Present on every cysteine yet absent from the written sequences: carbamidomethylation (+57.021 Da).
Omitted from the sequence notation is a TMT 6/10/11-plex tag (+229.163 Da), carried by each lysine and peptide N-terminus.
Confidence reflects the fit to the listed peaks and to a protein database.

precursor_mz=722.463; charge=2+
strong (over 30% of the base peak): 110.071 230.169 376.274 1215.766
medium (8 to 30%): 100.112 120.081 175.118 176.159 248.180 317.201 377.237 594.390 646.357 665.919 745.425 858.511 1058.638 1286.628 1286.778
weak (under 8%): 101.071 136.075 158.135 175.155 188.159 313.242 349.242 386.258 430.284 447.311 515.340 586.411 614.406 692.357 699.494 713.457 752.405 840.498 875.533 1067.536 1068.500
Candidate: SLSEVIKPL (confidence 0.99)
Modifications: only the fixed ones; Chemical formula: C61[13C]8H120N12[15N]2O18; Theoretical neutral mass: 1442.9114 Da; Share of listed intensity explained: 44%; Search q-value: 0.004; Precursor neutral mass: 1442.911 Da; Cleavage: one end was not made by the enzyme
Matched peaks: 230.169 is whole tag; 317.201 is b1; 430.284 is b2; 586.411 is y3; 646.357 is b4; 699.494 is y4; 713.457 is parent-H2O++; 745.425 is b5; 840.498 is b6-H2O; 858.511 is b6; 1215.766 is b7

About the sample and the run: The sample originates from Nematostella vectensis. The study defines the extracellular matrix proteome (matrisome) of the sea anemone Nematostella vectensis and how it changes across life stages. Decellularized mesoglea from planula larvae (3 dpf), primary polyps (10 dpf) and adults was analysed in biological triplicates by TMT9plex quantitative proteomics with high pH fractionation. Conditions of this sample: material: decellularized mesoglea (extracellular matrix). The peptides come from proteins digested with trypsin. The mass spectrometer used for acquisition was Q Exactive.